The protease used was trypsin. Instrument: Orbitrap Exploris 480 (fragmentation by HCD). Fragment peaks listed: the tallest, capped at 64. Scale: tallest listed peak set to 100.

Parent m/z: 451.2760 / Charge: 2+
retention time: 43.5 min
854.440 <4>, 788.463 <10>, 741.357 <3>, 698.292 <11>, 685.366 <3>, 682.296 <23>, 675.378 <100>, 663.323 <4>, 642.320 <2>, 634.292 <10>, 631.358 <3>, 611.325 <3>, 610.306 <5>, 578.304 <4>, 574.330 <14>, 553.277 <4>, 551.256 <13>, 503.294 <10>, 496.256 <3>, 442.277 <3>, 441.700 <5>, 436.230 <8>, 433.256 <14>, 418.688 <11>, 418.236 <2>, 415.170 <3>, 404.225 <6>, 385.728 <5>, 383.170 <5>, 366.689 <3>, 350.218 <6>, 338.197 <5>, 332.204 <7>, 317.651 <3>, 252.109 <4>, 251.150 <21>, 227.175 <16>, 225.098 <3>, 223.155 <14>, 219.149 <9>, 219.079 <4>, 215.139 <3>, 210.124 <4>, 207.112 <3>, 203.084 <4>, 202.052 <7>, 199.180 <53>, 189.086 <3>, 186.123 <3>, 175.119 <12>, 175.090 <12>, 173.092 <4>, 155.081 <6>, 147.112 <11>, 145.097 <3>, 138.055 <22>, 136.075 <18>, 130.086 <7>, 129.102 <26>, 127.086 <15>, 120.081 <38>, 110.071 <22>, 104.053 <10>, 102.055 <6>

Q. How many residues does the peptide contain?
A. Number of residues: 8.

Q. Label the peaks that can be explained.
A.
175.119,y1
199.180,a2
227.175,b2
338.197,y6++
385.728,y7-H2O++
404.225,y3
503.294,y4
574.330,y5
675.378,y6
788.463,y7

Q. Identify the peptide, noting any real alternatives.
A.
#1 IITAVTQR: very strong

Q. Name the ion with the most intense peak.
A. Identity of m/z 675.378: y6 - the last 6 residues (TAVTQR), charge 1+.